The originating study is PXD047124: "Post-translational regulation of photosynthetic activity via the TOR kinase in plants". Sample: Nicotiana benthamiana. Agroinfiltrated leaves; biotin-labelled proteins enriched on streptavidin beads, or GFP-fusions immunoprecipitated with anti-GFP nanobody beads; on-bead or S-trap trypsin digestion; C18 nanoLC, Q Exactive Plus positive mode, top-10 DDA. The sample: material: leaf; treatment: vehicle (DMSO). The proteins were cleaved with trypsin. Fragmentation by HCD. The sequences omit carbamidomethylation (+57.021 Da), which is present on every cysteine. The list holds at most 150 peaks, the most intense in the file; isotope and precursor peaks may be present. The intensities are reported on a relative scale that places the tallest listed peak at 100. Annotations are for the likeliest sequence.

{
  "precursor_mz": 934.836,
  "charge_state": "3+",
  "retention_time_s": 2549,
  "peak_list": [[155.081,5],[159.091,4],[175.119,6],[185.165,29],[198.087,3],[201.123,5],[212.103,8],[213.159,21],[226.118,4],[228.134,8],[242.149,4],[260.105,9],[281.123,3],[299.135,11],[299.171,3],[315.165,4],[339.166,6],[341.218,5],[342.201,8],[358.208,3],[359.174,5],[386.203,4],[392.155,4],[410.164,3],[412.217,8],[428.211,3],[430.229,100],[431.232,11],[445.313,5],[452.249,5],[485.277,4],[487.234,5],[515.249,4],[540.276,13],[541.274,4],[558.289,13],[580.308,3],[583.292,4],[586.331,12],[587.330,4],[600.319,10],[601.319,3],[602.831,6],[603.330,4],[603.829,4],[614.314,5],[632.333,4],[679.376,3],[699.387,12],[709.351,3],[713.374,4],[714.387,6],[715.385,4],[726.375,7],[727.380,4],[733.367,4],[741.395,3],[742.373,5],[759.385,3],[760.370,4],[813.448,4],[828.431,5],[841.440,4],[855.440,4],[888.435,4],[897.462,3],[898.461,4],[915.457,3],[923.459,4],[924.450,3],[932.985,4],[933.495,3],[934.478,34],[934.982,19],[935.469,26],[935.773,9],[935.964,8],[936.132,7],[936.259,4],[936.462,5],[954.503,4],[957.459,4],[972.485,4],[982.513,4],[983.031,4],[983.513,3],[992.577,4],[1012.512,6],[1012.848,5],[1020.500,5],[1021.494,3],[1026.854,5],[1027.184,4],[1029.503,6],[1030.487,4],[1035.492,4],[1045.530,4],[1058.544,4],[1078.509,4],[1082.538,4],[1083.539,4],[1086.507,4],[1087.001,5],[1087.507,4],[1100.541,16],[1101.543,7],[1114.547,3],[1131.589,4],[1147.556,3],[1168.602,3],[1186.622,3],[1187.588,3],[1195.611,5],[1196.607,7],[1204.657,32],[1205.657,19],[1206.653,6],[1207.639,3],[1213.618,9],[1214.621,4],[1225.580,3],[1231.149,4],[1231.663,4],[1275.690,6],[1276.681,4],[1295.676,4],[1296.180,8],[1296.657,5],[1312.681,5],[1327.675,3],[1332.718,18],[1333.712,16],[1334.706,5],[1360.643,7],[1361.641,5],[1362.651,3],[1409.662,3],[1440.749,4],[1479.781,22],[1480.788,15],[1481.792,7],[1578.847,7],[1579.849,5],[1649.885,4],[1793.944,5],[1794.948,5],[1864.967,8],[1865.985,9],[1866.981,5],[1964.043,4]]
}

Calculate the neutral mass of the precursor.
2801.486 Da, the result of (m/z minus 1.00728) times 3.

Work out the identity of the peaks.
y4 (445.31), y9 (992.58), y11 +PD (1204.66), y11 2+ (602.83), y12 +A (1275.69), y13 +G (1332.72), y14 +F (1479.78), y15 +V (1578.85), y16 +A (1649.89), y18 +GS (1793.94), y18 2+ (897.46), y19 +A (1864.97), y19 2+ (932.99), y20 +V (1964.04), y20 2+ (982.51), y26 2+ (1231.15), y27 2+ +E (1295.68), b2 +VI (213.16), b3 +E (342.20), b8 (726.38), y25-H2O 2+ (1186.62), b5-H2O (452.25), b8-NH3 (709.35), b14-NH3 (1207.64), a2 (185.17), internal GAP (226.12), internal VAG (228.13), internal NAL (299.17), internal VAGS (315.17), internal LVAG (341.22), y11 2+ iso1 (603.33), y11 2+ iso2 (603.83), b8 iso1 (727.38), y11 iso1 (1205.66), y11 iso2 (1206.65), y27 2+ iso1 (1296.18), y13 iso1 (1333.71), y13 iso2 (1334.71), y14 iso1 (1480.79), y14 iso2 (1481.79), y15 iso1 (1579.85), y18 iso1 (1794.95), y19 iso1 (1865.99), y19 iso2 (1866.98)

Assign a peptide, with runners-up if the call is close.
VIEAGANALVAGSAVFGAPDYAEAIKGIK, 99%